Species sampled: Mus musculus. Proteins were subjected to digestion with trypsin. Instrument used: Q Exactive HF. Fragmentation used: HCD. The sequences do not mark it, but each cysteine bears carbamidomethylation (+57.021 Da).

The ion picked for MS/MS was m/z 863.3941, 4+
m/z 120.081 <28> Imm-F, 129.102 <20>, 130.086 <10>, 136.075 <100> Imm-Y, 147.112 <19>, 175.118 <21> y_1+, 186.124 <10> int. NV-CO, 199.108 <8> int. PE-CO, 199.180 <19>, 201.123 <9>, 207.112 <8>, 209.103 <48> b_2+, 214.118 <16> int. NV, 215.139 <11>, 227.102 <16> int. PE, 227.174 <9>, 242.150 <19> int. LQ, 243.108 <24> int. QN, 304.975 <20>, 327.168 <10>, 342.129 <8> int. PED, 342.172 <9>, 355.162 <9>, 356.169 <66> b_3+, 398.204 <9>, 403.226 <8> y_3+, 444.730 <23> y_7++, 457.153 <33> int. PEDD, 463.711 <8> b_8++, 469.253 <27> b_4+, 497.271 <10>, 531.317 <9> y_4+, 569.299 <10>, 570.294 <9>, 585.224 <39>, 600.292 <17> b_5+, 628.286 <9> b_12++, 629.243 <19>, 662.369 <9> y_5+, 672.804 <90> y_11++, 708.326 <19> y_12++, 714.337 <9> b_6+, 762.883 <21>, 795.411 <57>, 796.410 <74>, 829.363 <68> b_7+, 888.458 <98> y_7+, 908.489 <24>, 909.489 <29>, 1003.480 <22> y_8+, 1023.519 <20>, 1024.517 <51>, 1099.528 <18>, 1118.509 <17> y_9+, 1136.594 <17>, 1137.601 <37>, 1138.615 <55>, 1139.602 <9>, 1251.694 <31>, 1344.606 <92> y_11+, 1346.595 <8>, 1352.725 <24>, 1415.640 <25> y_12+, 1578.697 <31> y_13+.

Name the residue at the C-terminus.
It is arginine (R).

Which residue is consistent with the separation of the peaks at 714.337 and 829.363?
Here the gap is 115.026, a match for aspartate (D) with its residue mass of 115.027.

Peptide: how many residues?
Its length is 30 residues.

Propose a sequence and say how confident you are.
* AHFIMNDPAGNSYLQNVYAPEDDPEMKVER	0.99

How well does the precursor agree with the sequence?
From the calculated m/z, 863.3987, an error of -5.3 ppm follows.